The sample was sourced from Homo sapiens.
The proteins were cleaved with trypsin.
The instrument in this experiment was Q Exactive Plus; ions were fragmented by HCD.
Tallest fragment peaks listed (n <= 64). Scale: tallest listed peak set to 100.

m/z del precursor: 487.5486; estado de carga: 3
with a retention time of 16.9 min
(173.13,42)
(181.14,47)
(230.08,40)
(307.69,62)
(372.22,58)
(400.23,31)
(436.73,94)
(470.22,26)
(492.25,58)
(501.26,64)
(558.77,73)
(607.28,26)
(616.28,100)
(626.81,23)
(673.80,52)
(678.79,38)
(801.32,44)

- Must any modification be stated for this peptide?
  Yep: a heavy SILAC label on R10 and a heavy SILAC label on R12.

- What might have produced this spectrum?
  NDDDEEEAAR[Label:13C(6)]ER[Label:13C(6)]
Estimated confidence: 99%

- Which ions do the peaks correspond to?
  [(181.14, "y1"), (230.08, "b2"), (307.69, "y5++"), (372.22, "y6++"), (436.73, "y7++"), (492.25, "y8-H2O++"), (501.26, "y8++"), (558.77, "y9++"), (607.28, "y10-H2O++"), (616.28, "y10++"), (673.80, "y11++")]

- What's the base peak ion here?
  The peak at m/z 616.28 is assigned to y10++, which represents the last 10 residues (DDEEEAARER), charge 2+.